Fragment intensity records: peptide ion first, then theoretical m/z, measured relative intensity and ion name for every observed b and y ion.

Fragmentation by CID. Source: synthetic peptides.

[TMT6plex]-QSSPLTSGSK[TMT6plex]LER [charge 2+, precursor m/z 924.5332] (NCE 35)
304.162 3 y2
358.229 36 b1
417.246 8 y3
445.261 25 b2
503.298 3 y7^2
532.293 42 b3
553.822 3 y8^2
610.364 7 y9^2
629.346 7 b4
658.890 10 y10^2
702.406 15 y11^2
716.414 20 b10^2
742.430 25 b5
745.922 20 y12^2
772.956 7 b11^2
774.503 7 y4
837.477 41 b12^2
843.477 19 b6
861.536 31 y5
918.557 8 y6
987.531 5 b8
1005.589 31 y7
1074.563 5 b9
1106.637 19 y8
1219.721 5 y9
1316.774 100 y10
1403.806 44 y11
1431.821 8 b10
1490.838 54 y12
1544.905 3 b11
1673.947 42 b12

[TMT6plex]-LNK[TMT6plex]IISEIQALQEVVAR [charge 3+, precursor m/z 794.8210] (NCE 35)
343.254 9 b1
345.224 5 y3
407.781 20 b3^2
443.261 3 y8^2
444.293 14 y4
457.297 6 b2
464.323 32 b4^2
507.291 8 y9^2
520.865 52 b5^2
563.833 4 y10^2
564.381 16 b6^2
573.336 13 y5
628.903 100 b7^2
671.870 15 y12^2
685.445 74 b8^2
701.394 26 y6
749.474 80 b9^2
784.992 46 b10^2
814.555 20 b3
841.534 30 b11^2
885.515 36 y8
905.564 17 b12^2
927.639 3 b4
963.583 7 y15^2
970.085 23 b13^2
1013.574 36 y9
1019.619 17 b14^2
1020.604 21 y16^2
1040.723 5 b5
1069.153 16 b15^2
1104.672 7 b16^2
1126.658 16 y10
1127.755 11 b6
1255.700 8 y11
1256.798 8 b7
1342.733 15 y12
1369.882 6 b8
1455.817 7 y13
1497.940 1 b9
1568.901 2 y14

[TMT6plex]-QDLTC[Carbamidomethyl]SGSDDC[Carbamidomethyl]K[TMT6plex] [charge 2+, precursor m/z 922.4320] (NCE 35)
358.229 12 b1
376.276 9 y1
473.256 66 b2
536.306 100 y2
586.340 21 b3
651.333 53 y3
686.308 1 y10^2
687.387 18 b4
766.360 7 y4
847.418 15 b5
853.392 8 y5
910.414 8 y6
934.450 6 b6
991.472 6 b7
997.446 23 y7
1078.504 6 b8
1157.476 20 y8
1193.531 51 b9
1258.524 25 y9
1308.557 76 b10
1371.608 41 y10
1468.588 7 b11
1486.635 22 y11

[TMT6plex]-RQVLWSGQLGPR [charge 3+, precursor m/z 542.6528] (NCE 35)
175.119 5 y1
193.639 3 b1^2
257.669 21 b2^2
272.172 8 y2
285.672 1 y5^2
307.203 24 b3^2
314.182 1 y6^2
329.193 32 y3
363.745 39 b4^2
386.271 12 b1
442.277 64 y4
450.738 2 y8^2
456.784 53 b5^2
500.301 34 b6^2
507.280 3 y9^2
514.330 8 b2
528.811 17 b7^2
570.336 12 y5
592.841 83 b8^2
613.398 10 b3
627.357 66 y6
649.383 33 b9^2
677.893 58 b10^2
714.389 100 y7
726.482 45 b4
900.469 49 y8
912.562 5 b5
999.594 1 b6
1013.553 8 y9
1056.615 2 b7
1112.621 5 y10
1184.674 4 b8
1240.680 2 y11

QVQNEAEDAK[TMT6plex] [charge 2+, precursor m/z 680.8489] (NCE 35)
228.134 2 b2
356.193 9 b3
376.276 91 y1
381.713 2 y5^2
446.235 3 y6^2
447.313 69 y2
470.236 3 b4
503.256 8 y7^2
562.340 100 y3
567.285 52 y8^2
599.278 21 b5
616.820 21 y9^2
670.315 12 b6
691.382 70 y4
762.419 94 y5
799.358 10 b7
891.462 20 y6
914.385 14 b8
985.422 18 b9
1005.505 32 y7
1133.564 17 y8

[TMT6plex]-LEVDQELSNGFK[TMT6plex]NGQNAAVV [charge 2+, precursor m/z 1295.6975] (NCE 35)
472.297 7 b2
473.272 1 y5
571.365 6 b3
686.392 43 b4
814.451 7 b5
910.004 3 b12^2
943.493 17 b6
953.005 1 y16^2
967.025 11 b13^2
995.536 4 b14^2
1056.578 16 b7
1059.565 13 b15^2
1060.053 9 y18^2
1116.587 34 b16^2
1129.653 11 y9
1143.609 22 b8
1152.105 53 b17^2
1187.624 100 b18^2
1237.158 55 b19^2
1257.652 9 b9
1276.721 2 y10
1314.674 4 b10
1333.743 13 y11
1447.786 5 y12
1461.742 5 b11
1534.818 10 y13
1647.902 6 y14
1776.944 3 y15
1819.000 5 b12
1905.003 12 y16
1933.043 3 b13

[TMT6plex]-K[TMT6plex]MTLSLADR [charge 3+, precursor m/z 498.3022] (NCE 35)
175.119 18 y1
294.218 5 b1^2
359.738 5 b2^2
361.183 1 y3
388.219 2 y7^2
410.262 12 b3^2
466.804 10 b4^2
474.267 2 y4
510.320 17 b5^2
561.299 5 y5
566.862 18 b6^2
587.428 1 b1
602.380 13 b7^2
659.894 100 b8^2
674.383 4 y6
775.431 3 y7
906.471 3 y8

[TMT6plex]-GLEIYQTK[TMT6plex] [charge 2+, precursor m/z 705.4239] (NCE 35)
287.192 17 b1
376.276 32 y1
400.276 22 b2
477.323 41 y2
529.318 100 b3
605.382 35 y3
642.402 58 b4
768.445 86 y4
805.466 34 b5
881.529 63 y5
933.524 36 b6
1010.572 33 y6
1034.572 16 b7
1123.656 11 y7